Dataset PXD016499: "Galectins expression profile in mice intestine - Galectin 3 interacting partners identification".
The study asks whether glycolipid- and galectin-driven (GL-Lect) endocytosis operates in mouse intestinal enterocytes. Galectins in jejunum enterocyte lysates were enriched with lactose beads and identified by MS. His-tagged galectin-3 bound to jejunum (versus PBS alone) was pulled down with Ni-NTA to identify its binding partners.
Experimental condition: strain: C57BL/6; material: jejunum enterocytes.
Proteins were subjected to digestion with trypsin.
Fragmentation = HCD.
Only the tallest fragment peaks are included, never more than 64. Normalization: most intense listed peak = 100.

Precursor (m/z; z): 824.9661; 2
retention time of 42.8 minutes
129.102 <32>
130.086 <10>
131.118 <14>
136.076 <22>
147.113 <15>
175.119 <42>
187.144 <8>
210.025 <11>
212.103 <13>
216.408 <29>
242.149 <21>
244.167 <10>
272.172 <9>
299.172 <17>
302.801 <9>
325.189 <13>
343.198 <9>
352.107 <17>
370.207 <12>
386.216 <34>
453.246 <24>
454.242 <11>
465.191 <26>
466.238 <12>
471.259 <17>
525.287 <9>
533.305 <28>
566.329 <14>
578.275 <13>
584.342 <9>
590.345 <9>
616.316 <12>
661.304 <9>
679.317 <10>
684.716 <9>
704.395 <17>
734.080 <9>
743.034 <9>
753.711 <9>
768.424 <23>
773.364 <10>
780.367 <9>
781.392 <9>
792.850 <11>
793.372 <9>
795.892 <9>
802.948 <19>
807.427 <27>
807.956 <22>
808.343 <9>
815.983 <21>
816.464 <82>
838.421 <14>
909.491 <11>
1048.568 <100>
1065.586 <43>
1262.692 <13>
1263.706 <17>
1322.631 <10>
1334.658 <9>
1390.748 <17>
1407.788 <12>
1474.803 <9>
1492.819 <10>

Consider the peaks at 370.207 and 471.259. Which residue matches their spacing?
A difference of 101.052 is observed; it matches threonine (T), residue mass 101.048.

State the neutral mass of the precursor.
1647.918 Da [(m/z − 1.00728) × 2].

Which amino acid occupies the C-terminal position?
R, that is, arginine.

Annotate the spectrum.
y1 175.119 | internal-PN 212.103 | b2 242.149 | b3 299.172 | internal-PIN 325.189 | internal-GATI 343.198 | b4 370.207 | y3 386.216 | b5-H2O 453.246 | b5 471.259 | y4-NH3 525.287 | y9(2+) 533.305 | b6-H2O 566.329 | b6 584.342 | y13(2+) 704.395 | y14(2+) 768.424 | precursor-NH3(2+) 816.464 | y7-NH3 838.421 | y9-NH3 1048.568 | y9 1065.586 | y11-NH3 1262.692 | b12 1263.706 | y13-NH3 1390.748 | y13 1407.788 | b14 1474.803

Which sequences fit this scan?
IQGATIPINQARPNR
Conf.: high, 99%
Competing matches: none found

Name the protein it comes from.
Cytosolic 10-formyltetrahydrofolate dehydrogenase (Aldh1l1, Q8R0Y6), residues 540 to 554.